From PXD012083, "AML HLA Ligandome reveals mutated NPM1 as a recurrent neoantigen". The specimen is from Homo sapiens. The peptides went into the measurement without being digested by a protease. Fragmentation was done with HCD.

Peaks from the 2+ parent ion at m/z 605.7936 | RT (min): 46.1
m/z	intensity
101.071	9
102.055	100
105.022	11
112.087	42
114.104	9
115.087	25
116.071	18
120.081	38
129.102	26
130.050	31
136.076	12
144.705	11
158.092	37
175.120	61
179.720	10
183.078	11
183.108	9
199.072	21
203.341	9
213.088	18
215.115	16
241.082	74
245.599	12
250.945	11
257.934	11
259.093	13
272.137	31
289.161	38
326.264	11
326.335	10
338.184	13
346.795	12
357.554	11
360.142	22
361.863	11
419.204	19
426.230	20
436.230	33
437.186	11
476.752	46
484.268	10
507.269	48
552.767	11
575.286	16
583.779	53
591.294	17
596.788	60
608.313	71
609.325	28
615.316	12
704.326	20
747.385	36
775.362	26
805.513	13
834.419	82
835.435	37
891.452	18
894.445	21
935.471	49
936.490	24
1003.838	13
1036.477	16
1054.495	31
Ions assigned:
102.055: a1
834.419: y8-NH3
241.082: b2-H2O
608.313: y6
175.120: y1
596.788: prec-H2O(2+)
935.471: y9-NH3
507.269: y5
476.752: y9(2+)
112.087: R-NH3 immonium
120.081: F immonium
289.161: y3
158.092: y1-NH3
747.385: y7-NH3
436.230: y4
130.050: b1
272.137: y3-NH3
775.362: b7
360.142: b3
704.326: b6
426.230: y8(2+)
419.204: y4-NH3
591.294: y6-NH3
215.115: y2-NH3
1036.477: b10
259.093: b2
Proposed sequence: [+42.0106]-SETSRTAFGGR
Match confidence: near certain
Not ruled out: -
PTMs: acetylation on the N-terminus | Calculated monoisotopic mass: 1209.5738 Da | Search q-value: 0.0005 | Protein match: Coagulation factor XIII A chain (F13A1, P00488) | Protein positions: 2-12 | Species: Homo sapiens | Residues the ladder does not order: S4-R5